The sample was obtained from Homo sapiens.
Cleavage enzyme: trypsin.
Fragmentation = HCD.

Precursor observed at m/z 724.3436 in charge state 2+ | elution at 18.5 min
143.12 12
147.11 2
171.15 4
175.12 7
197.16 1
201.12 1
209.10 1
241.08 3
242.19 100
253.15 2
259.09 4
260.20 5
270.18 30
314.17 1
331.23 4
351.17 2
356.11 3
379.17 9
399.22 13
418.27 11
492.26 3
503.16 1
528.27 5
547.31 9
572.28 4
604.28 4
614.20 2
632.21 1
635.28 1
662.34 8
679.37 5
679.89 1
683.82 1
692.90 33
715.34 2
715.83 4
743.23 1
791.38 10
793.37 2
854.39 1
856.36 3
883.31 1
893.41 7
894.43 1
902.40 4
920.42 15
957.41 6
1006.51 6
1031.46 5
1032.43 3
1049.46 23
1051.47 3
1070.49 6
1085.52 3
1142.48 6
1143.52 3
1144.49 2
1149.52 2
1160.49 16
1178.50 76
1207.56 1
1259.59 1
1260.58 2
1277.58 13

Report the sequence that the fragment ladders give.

The precursor sits at m/z 724.3436 with charge 2+, so the neutral mass is 1446.673 Da.

Here is the y series, read from the C-terminus and starting from water plus a proton (19.018):
y1 147.11: +128.09 = K
y2 260.20: +113.09 = L/I
y3 331.23: +71.03 = A
y4 418.27: +87.04 = S
y5 547.31: +129.04 = E
y6 662.34: +115.03 = D
y7 791.38: +129.04 = E
y8 920.42: +129.04 = E
y9 1049.46: +129.04 = E
y10 1178.50: +129.04 = E
y11 1277.58: +99.08 = V
The gap from the last y ion to the whole peptide (MH+) is 170.10, which corresponds to a gap (could be A + V, or G + L/I, in either order)

The b ladder begins at 1.007 (a proton) and is read from the N-terminus:
b2 270.18: +269.17 = a gap (could be L/I + R, in either order)
b3 399.22: +129.04 = E
b4 528.27: +129.05 = E

Result: [170.10]VEEEEDESALK, incomplete where a mass is shown. Leu and Ile weigh the same, so both are written L.

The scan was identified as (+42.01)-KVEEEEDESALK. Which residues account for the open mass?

(+42.01)-K accounts for the 170.10 gap (calc. 170.106).
Calculated mass 1446.673 Da; observed 1446.673 Da.

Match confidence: 85%
Runners-up: K(+42.01)VEEEEDESALK (10%)
Explained peaks (first sequence): 147.11 [y1]; 260.20 [y2]; 331.23 [y3]; 418.27 [y4]; 547.31 [y5]; 662.34 [y6]; 791.38 [y7]; 920.42 [y8]; 1049.46 [y9]; 1178.50 [y10]; 1277.58 [y11]; 270.18 [b2]; 399.22 [b3]; 528.27 [b4]; 1031.46 [y9-H2O]; 1160.49 [y10-H2O]; 253.15 [b2-NH3]; 143.12 [a1]; 242.19 [a2]; 715.34 [parent-H2O++]; 715.83 [parent-NH3++]; 241.08 [internal EE-H2O]; 259.09 [internal EE]; 503.16 [internal EEED]